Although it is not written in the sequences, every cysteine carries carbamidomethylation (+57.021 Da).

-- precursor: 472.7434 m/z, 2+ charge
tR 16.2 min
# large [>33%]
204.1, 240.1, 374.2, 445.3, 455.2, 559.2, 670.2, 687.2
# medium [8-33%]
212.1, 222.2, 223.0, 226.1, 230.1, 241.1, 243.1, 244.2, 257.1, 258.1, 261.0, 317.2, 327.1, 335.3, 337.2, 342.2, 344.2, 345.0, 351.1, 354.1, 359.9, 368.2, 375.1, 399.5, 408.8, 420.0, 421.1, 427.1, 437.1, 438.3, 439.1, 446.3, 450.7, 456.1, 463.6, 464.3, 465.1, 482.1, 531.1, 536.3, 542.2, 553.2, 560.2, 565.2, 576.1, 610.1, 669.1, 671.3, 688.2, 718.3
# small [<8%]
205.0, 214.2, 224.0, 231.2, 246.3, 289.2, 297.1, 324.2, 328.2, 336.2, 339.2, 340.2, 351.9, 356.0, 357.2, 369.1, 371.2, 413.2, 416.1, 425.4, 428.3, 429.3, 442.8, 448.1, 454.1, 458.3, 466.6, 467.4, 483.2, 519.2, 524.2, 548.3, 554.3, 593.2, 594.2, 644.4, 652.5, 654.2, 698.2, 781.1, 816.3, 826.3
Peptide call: EQQNAGLGK, very high, 99%
Mods: none; Monoisotopic mass: 943.4723 Da; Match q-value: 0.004; From protein: Uric acid degradation bifunctional protein PucL (pucL, O32141); Protein's organism: Bacillus subtilis; Measured neutral mass: 943.472 Da; Residues the ladder does not order: E1-Q2, G8-K9
Interpreted peaks: 204.1 = y2, 317.2 = y3, 374.2 = y4, 445.3 = y5, 559.2 = y6, 687.2 = y7, 344.2 = y7++, 258.1 = b2, 542.2 = y6-NH3, 240.1 = b2-H2O, 553.2 = b5-H2O, 230.1 = a2, 463.6 = parent-H2O++, 375.1 = y4 13C, 446.3 = y5 13C, 560.2 = y6 13C, 688.2 = y7 13C

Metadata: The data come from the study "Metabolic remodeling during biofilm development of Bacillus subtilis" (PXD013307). Organism of origin: Bacillus subtilis subsp. subtilis NCIB 3610 = ATCC 6051 = DSM 10. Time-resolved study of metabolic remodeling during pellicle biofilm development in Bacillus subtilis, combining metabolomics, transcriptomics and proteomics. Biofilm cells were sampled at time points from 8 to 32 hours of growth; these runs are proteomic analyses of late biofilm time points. Cell pellets lysed in 6 M guanidine HCl with heating, methanol precipitation, reduction/alkylation (TCEP/CAA) in urea, overnight trypsin digestion, Strata-X desalting; peptides analysed by nanoLC-MS/MS on Orbitrap instruments. Sample details: strain: NCIB 3610; material: pellicle biofilm cells; time: 28 h. Proteins were proteolysed with trypsin. Fragmentation was done with HCD. The fragment scans are low resolution (about ±0.5 m/z).